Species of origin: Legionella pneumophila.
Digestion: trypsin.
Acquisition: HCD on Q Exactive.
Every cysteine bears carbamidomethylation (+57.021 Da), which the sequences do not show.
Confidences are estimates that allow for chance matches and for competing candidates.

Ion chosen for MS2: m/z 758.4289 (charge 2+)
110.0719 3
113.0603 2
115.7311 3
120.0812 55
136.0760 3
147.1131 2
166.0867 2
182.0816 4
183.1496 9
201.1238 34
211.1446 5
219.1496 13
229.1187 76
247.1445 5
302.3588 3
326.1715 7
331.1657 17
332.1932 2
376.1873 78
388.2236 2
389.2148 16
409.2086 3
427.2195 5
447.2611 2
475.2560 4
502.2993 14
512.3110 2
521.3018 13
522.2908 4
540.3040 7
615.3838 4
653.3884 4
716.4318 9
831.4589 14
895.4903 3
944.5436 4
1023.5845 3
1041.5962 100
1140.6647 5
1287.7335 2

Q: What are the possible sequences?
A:
  DIFVPIDTIIGGQK: 0.99

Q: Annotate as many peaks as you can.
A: 120.0812 imm F, 147.1131 y1, 183.1496 internal PI-CO, 201.1238 a2, 211.1446 internal PI, 219.1496 internal FV-CO, 229.1187 b2, 247.1445 internal FV, 326.1715 internal PID, 332.1932 y3, 376.1873 b3, 389.2148 y4, 427.2195 internal PIDT, 447.2611 a4, 475.2560 b4, 502.2993 y5, 521.3018 y10++, 540.3040 internal PIDTI, 615.3838 y6, 653.3884 internal PIDTII, 716.4318 y7, 831.4589 y8, 944.5436 y9, 1023.5845 y10-H2O, 1041.5962 y10, 1140.6647 y11, 1287.7335 y12

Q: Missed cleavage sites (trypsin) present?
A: No missed cleavages.

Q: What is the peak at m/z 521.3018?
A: The signal at m/z 521.3018 corresponds to y10++, namely the last 10 residues (PIDTIIGGQK), charge 2+.

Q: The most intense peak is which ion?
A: What appears at m/z 1041.5962 is y10, namely the last 10 residues (PIDTIIGGQK), charge 1+.

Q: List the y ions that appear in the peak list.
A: y1, y3, y4, y5, y6, y7, y8, y9, y10, y11 and y12.